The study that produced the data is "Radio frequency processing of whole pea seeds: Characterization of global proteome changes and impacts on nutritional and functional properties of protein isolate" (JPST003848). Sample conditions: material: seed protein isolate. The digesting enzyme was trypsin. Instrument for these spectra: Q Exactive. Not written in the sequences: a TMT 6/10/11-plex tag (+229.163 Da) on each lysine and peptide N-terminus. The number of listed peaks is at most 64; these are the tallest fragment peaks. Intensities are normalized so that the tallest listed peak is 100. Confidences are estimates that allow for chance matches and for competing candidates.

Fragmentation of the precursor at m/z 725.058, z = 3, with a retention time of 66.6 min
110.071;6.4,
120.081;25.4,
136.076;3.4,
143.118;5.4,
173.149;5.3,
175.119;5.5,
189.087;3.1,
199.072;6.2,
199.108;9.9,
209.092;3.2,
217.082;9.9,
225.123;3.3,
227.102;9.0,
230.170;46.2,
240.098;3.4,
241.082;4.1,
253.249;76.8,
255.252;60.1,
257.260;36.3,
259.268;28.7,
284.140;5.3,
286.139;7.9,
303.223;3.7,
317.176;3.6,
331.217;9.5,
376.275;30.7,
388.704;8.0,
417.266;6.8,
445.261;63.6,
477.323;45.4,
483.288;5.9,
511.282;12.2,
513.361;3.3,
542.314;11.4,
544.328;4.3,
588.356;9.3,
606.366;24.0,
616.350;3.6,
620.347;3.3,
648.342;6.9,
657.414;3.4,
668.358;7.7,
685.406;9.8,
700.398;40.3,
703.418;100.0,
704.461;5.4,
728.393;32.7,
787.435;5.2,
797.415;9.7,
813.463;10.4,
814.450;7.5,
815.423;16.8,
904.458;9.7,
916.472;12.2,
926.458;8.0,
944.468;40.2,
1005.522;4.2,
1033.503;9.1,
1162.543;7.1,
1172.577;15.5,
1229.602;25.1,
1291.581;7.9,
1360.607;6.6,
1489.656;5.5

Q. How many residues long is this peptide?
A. Residue count: 15.

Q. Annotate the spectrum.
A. y_1+ +K = 376.275, y_2+ +T = 477.323, y_3+ +E = 606.366, y_4+ +P = 703.418, b_1+ +T = 331.217, b_2+ +N = 445.261, b_3+ +P = 542.314, b_4+ +W = 728.393, b_5+ +S = 815.423, b_6+ +E = 944.468, b_8+ +LD = 1172.577, b_9+ +G = 1229.602, y_3-H2O+ = 588.356, y_4-H2O+ = 685.406, y_5-H2O+ = 813.463, y_5-NH3+ = 814.450, b_5-H2O+ = 797.415, b_6-H2O+ = 926.458, a_1+ = 303.223, a_2+ = 417.266, a_4+ = 700.398, a_5+ = 787.435, a_6+ = 916.472, int. SE-CO = 189.087, int. SE-H2O = 199.072, int. PE-CO = 199.108, int. PE-H2O = 209.092, int. SE = 217.082, int. PE = 227.102, int. PW = 284.140, int. LDG = 286.139, cleaved tag = 230.170

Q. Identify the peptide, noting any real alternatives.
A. TNPWSELDGLQPETK
Match confidence: 99%

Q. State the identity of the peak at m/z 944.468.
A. mz=944.468; ion=b_6+; description=the first 6 residues (TNPWSE), charge 1+

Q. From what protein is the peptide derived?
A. Methylenetetrahydrofolate reductase (KIW84_063214, A0A9D5A4J3, Pisum sativum), residues 409 to 423.

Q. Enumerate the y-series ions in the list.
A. y1, y2, y3 and y4.